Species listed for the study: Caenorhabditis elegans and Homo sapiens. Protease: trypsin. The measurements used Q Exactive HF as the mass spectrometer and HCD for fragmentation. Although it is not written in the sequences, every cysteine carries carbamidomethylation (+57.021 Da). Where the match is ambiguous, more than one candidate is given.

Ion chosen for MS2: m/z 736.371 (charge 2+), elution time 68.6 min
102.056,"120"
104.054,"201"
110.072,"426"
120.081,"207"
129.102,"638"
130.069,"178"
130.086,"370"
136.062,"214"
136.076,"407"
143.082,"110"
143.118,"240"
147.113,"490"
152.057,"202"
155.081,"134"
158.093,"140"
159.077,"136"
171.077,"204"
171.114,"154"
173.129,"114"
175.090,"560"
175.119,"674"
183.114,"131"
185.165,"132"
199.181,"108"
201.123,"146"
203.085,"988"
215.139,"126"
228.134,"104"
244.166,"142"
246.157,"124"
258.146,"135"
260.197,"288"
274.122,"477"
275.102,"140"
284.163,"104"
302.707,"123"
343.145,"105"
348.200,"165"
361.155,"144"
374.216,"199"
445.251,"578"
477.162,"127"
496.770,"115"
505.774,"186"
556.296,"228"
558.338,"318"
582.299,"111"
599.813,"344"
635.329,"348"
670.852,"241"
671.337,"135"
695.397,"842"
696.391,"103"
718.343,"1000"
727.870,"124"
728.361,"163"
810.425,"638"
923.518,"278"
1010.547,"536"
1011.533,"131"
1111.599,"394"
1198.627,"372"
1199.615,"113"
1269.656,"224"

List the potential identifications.
MAASTSIDHLAGAAR
Confidence: very high

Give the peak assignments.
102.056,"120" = ?
104.054,"201" = imm M
110.072,"426" = imm H
120.081,"207" = ?
129.102,"638" = ?
130.069,"178" = ?
130.086,"370" = ?
136.062,"214" = ?
136.076,"407" = ?
143.082,"110" = internal-AA
143.118,"240" = ?
147.113,"490" = ?
152.057,"202" = ?
155.081,"134" = ?
158.093,"140" = y1-17
159.077,"136" = internal-AS
171.077,"204" = ?
171.114,"154" = ?
173.129,"114" = internal-SI-28
175.090,"560" = a2
175.119,"674" = y1
183.114,"131" = internal-SI-18
185.165,"132" = ?
199.181,"108" = ?
201.123,"146" = internal-SI
203.085,"988" = b2
215.139,"126" = ?
228.134,"104" = ?
244.166,"142" = ?
246.157,"124" = y2
258.146,"135" = ?
260.197,"288" = ?
274.122,"477" = b3
275.102,"140" = ?
284.163,"104" = ?
302.707,"123" = ?
343.145,"105" = b4-18
348.200,"165" = y7^2
361.155,"144" = b4
374.216,"199" = y4
445.251,"578" = y5
477.162,"127" = ?
496.770,"115" = y10-18^2
505.774,"186" = y10^2
556.296,"228" = y11^2
558.338,"318" = y6
582.299,"111" = ?
599.813,"344" = y12^2
635.329,"348" = y13^2
670.852,"241" = y14^2
671.337,"135" = ?
695.397,"842" = y7
696.391,"103" = ?
718.343,"1000" = ?
727.870,"124" = ?
728.361,"163" = ?
810.425,"638" = y8
923.518,"278" = y9
1010.547,"536" = y10
1011.533,"131" = ?
1111.599,"394" = y11
1198.627,"372" = y12
1199.615,"113" = ?
1269.656,"224" = y13